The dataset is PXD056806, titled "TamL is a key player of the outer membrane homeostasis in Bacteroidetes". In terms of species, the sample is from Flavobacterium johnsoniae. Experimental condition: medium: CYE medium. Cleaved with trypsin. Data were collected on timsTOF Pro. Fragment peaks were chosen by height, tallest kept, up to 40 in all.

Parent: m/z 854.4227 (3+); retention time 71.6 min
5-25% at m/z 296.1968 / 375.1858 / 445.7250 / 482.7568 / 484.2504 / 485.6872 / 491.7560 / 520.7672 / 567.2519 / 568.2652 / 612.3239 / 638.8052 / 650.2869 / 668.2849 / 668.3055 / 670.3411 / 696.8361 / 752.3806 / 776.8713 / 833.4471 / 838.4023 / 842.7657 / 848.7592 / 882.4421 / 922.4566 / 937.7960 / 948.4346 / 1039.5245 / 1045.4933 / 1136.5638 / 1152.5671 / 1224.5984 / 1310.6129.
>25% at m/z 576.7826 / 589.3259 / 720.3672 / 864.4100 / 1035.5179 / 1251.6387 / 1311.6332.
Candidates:
- SHNDLTITVGNVSSTSDIMNLTNK: 90%
Chemical formula: C105H177N31O41S; Monoisotopic mass: 2560.2439 Da; Precursor mass error: +0.9 ppm; Backbone bonds with an ion: 10 of 23; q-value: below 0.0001; Protein: Lipocalin-like domain-containing protein (SAMN05444388_102407, A0A1M5J6U0); Location: 98-121; Organism: Flavobacterium johnsoniae; Neutral mass: 2560.246 Da; Residues the ladder does not order: S1-L5, I7-T8, V9-N11, S16-D17, N20-K24
Peak assignments: 1251.6387 b12; 576.7826 b11²⁺; 589.3259 y5; 864.4100 b8-H2O; 720.3672 y6; 1035.5179 y9; 1136.5638 y10; 650.2869 b6-H2O; 848.7592 precursor-NH3³⁺; 696.8361 y13-NH3²⁺; 567.2519 b5; 668.3055 b6; 1152.5671 b11; 882.4421 b8; 568.2652 b11-NH3²⁺; 833.4471 y7; 1310.6129 y12; 375.1858 int VSST